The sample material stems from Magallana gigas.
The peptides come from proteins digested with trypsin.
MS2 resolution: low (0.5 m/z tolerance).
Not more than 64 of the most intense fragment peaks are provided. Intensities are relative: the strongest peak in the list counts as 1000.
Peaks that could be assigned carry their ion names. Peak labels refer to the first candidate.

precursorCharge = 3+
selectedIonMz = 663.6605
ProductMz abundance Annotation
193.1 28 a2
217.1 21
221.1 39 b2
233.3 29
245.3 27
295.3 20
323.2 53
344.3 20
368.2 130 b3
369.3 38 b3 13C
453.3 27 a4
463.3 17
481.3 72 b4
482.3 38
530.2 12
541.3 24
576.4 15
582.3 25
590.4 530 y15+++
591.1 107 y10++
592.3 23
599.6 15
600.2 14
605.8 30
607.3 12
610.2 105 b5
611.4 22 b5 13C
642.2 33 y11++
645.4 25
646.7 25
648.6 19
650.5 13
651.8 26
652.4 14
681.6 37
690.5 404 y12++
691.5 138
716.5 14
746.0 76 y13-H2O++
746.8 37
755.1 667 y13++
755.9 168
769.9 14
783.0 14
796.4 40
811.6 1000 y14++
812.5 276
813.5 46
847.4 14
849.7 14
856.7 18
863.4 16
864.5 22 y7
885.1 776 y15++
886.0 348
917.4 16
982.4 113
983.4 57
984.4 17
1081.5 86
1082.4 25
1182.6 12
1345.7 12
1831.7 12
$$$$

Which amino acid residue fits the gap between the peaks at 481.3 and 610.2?
The difference is 128.9, which corresponds to glutamate (E), residue mass 129.0.

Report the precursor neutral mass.
Take the m/z, subtract 1.00728, multiply what remains by 3, and you get 1987.960 Da.

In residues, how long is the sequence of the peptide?
The peptide has 17 residues.

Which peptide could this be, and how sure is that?
GYFIEPTVFADVKDEMK - 99%

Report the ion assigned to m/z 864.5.
The peak at m/z 864.5 comes from y7, that is, the last 7 residues (DVKDEMK), charge 1+.

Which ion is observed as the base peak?
Ion y14++ is the peak at m/z 811.6: the last 14 residues (IEPTVFADVKDEMK), charge 2+.